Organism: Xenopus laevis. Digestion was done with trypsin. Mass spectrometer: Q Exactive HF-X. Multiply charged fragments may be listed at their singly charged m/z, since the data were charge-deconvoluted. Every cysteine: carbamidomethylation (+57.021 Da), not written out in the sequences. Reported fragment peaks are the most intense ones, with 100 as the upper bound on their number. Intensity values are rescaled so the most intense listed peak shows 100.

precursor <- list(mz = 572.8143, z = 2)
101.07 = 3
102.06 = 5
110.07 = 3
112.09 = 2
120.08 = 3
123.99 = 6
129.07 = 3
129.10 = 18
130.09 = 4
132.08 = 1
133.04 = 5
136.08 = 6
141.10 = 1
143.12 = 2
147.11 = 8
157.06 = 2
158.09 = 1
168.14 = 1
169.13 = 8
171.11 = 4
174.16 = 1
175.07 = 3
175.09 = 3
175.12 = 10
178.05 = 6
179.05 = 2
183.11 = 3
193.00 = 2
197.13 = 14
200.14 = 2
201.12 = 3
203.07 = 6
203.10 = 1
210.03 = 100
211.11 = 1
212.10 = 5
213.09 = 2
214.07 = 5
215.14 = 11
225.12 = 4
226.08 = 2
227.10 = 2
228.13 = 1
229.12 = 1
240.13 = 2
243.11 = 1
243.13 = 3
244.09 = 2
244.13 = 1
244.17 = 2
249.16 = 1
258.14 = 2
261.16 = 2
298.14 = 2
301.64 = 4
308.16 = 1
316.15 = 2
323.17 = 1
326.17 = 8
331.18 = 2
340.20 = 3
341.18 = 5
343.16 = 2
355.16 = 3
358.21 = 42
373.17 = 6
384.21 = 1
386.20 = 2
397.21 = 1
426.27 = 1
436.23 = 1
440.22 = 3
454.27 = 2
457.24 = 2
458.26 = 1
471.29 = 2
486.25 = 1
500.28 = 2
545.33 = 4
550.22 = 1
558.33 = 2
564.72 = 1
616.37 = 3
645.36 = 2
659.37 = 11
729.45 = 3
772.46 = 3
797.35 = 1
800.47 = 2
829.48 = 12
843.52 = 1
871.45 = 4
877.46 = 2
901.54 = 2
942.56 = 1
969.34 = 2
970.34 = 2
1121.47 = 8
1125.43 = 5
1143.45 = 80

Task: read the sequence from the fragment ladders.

Precursor at m/z 572.8143 and 2+, hence neutral mass 1143.614 Da.

y series, read from the C-terminus, starting from water plus a proton (19.018):
y1 147.11: +128.09 = K
y2 261.16: +114.05 = N
y3 358.21: +97.05 = P
y4 471.29: +113.08 = L/I
y5 558.33: +87.04 = S
y6 659.37: +101.04 = T
y7 772.46: +113.09 = L/I
y8 829.48: +57.02 = G
y9 942.56: +113.08 = L/I
Subtracting the last y ion from MH+: 202.06 = possibly A + M, or D + S

Stepping through the b ions from the N-terminus, beginning from a proton (1.007):
b2 203.07: +202.06 = possibly A + M, or D + S
b3 316.15: +113.08 = L/I
b4 373.17: +57.02 = G
b5 486.25: +113.08 = L/I

That gives <202.06>LGLTSLPNK; these steps do not settle the rest. L stands for leucine or isoleucine, which have the same mass.

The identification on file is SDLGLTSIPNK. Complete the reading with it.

202.06 = SD (calculated 202.059)
Whole peptide: calculated 1143.614 Da, measured 1143.614.

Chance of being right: 99%
Ions assigned:
m/z 147.11: y1
m/z 261.16: y2
m/z 358.21: y3
m/z 471.29: y4
m/z 558.33: y5
m/z 659.37: y6
m/z 772.46: y7
m/z 829.48: y8
m/z 942.56: y9
m/z 203.07: b2
m/z 316.15: b3
m/z 373.17: b4
m/z 486.25: b5
m/z 129.10: y1-H2O
m/z 130.09: y1-NH3
m/z 244.13: y2-NH3
m/z 340.20: y3-H2O
m/z 341.18: y3-NH3
m/z 454.27: y4-NH3
m/z 298.14: b3-H2O
m/z 355.16: b4-H2O
m/z 175.07: a2
m/z 458.26: a5